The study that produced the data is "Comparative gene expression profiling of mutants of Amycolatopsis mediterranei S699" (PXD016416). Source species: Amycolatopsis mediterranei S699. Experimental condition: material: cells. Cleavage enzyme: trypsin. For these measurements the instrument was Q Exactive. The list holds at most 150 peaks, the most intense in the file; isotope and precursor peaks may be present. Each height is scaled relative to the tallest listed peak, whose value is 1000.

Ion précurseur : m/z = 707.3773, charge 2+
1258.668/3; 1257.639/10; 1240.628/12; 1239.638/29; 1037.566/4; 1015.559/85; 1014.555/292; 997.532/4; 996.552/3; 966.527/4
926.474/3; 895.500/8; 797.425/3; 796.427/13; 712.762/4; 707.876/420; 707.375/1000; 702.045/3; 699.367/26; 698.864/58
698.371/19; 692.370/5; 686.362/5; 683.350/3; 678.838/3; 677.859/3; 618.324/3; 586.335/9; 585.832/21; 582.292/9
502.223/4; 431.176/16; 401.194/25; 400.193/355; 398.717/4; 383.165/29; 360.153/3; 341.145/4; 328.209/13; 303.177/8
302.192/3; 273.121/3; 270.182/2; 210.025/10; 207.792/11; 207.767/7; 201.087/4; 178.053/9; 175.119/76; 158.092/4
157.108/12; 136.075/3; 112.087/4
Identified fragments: y1 +R 175.119, y6 618.324, y10 1014.555, y13 +AGD 1257.639, b4 400.193, b7 +PSV 683.350, b8 +L 796.427, b8²⁺ 398.717, b9 +V 895.500, b10 +A 966.527, b11 +A 1037.566, b13 +SD 1239.638, y1-H2O 157.108, y1-NH3 158.092, y2-NH3 273.121, y3-NH3 360.153, y5-NH3 502.223, y10-H2O 996.552, y10-NH3 997.532, b4-NH3 383.165, precursor-H2O²⁺ 698.371, precursor-NH3²⁺ 698.864, precursor²⁺ 707.375, int. AGDP 341.145, Imm-R-NH3 112.087, b4 isotope 401.194, precursor-NH3²⁺ isotope 699.367, precursor²⁺ isotope 707.876, b8 isotope 797.425, y10 isotope 1015.559
Plausible peptides:
1. RAGDPSVLVAASDR [0.99]
Mods: none | Precursor error: +2.0 ppm | Explained intensity: 94% | Cleavages seen: 8 of 13 | Protein match: UDP-glucose 4-epimerase (RAM_12280, A0A9R0U7S7) | Location: 283-296